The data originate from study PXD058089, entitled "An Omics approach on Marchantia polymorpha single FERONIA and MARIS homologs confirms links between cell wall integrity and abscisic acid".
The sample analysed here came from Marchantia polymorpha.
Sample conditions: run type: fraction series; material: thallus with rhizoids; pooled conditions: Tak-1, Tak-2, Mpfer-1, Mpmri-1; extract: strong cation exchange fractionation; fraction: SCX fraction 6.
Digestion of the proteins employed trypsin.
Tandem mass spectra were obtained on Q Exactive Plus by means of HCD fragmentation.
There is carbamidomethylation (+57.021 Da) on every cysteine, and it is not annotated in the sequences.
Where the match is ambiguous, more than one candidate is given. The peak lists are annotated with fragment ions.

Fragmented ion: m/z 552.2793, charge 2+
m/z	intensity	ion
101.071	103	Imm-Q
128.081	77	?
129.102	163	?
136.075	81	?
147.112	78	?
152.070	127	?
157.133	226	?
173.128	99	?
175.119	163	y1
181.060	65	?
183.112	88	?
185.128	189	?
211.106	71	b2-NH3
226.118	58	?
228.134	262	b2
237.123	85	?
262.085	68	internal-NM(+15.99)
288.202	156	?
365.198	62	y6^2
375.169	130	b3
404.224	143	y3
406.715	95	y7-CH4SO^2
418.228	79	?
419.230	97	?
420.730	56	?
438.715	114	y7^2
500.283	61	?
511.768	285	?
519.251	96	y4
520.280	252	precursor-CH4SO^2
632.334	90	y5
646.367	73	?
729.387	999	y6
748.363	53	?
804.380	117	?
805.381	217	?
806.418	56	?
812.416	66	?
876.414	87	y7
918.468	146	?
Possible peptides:
1. LNM(+15.99)PLDTQR, almost certain
PTMs: oxidation on M3; Chemical formula: C45H78N14O16S; Calculated mass: 1102.5441 Da; Precursor mass error: -0.0 ppm; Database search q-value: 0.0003; Measured neutral mass: 1102.544 Da; Order not fixed by the main ion series: L1-N2, T7-Q8